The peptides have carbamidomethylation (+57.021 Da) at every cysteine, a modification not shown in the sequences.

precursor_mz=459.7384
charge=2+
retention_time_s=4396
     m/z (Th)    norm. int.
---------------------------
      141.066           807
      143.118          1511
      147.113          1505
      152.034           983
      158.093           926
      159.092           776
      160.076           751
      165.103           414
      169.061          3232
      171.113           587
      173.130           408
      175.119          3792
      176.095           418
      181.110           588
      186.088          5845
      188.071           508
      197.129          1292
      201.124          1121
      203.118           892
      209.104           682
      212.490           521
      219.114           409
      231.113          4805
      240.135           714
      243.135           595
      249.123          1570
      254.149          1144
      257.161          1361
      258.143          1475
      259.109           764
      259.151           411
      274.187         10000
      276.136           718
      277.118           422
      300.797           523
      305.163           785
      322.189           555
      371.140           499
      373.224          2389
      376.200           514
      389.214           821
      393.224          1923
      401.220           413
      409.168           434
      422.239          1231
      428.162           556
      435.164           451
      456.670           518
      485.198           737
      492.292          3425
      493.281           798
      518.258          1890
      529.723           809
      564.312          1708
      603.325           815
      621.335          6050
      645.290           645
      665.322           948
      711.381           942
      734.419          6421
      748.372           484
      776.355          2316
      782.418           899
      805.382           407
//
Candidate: GIT(-h2o)FEDVR
Conf.: fairly high
Mods: dehydration on T3; Formula: C41H63N11O13; Explained intensity: 29%; Bonds covered: 6 of 7; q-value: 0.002; Protein match: Medium-chain specific acyl-CoA dehydrogenase, mitochondrial (Acadm, P08503); Location: 249-256; Organism: Rattus norvegicus; Neutral mass: 917.462 Da; Residues the ladder does not order: G1-I2
Annotation: 274.187 = y2, 175.119 = y1, 373.224 = a4, 518.258 = y4, 143.118 = a2, 257.161 = y2-NH3, 254.149 = b3, 665.322 = y5, 158.093 = y1-NH3, 389.214 = y3, 645.290 = b6, 171.113 = b2, 748.372 = y6, 401.220 = b4

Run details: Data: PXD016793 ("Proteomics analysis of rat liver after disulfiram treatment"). The biological material was derived from Rattus norvegicus. Sample details: strain: Sprague-Dawley; material: liver; treatment: none (standard diet alone); dose: 0 mg/kg body weight; medium: standard diet; time: 12 weeks. Enzyme used for proteolysis: trypsin. Instrument: Q Exactive; fragmentation: HCD.